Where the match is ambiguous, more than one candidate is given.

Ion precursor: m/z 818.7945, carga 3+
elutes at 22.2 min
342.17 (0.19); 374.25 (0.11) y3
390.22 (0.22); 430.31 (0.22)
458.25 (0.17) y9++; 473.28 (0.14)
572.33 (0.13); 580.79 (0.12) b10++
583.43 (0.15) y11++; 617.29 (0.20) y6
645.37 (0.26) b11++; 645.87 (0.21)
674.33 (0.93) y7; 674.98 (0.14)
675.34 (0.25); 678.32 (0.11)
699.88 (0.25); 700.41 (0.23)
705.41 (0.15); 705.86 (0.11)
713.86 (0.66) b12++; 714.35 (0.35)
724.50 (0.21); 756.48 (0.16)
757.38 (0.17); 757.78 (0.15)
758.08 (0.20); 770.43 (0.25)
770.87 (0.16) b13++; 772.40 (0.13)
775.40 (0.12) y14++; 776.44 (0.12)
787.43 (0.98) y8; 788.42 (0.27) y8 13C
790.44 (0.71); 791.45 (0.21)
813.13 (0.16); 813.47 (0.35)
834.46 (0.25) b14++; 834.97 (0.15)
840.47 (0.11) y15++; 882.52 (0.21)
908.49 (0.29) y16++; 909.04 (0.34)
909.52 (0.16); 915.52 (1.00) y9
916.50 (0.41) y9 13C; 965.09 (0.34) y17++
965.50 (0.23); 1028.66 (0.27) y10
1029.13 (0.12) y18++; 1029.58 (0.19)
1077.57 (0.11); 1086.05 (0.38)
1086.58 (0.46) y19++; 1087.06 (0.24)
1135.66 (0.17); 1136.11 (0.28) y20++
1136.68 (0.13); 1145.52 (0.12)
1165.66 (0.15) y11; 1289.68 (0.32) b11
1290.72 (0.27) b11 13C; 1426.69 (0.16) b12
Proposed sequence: ALVNQLHERVEHIKLGGGEKAR - 0.99
Elemental formula: C106H180N36O31
Calculated mass: 2453.3615 Da
Explained intensity: 52%
Protein's organism: Homo sapiens
Precursor neutral mass: 2453.362 Da

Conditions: Sample from Homo sapiens. Proximity labeling with split TurboID in HEK293A cells co-transfected with NTD-RRP1B and CTD-PP1g, labeled with biotin for 4 h, to identify proteins near the RRP1B–PP1γ complex. Biotinylated proteins were affinity-purified and either digested on-bead or separated by SDS-PAGE. Sample conditions: strain: HEK293A; material: cells; genotype: co-transfected NTD-RRP1B and CTD-PP1g split TurboID; treatment: biotin labeling; time: 4 h biotin labeling; extract: streptavidin affinity purification, on-bead digestion. Digestion enzyme: trypsin. MS instrument: LTQ Orbitrap | fragmentation: HCD. Fragment tolerance: 0.5 m/z.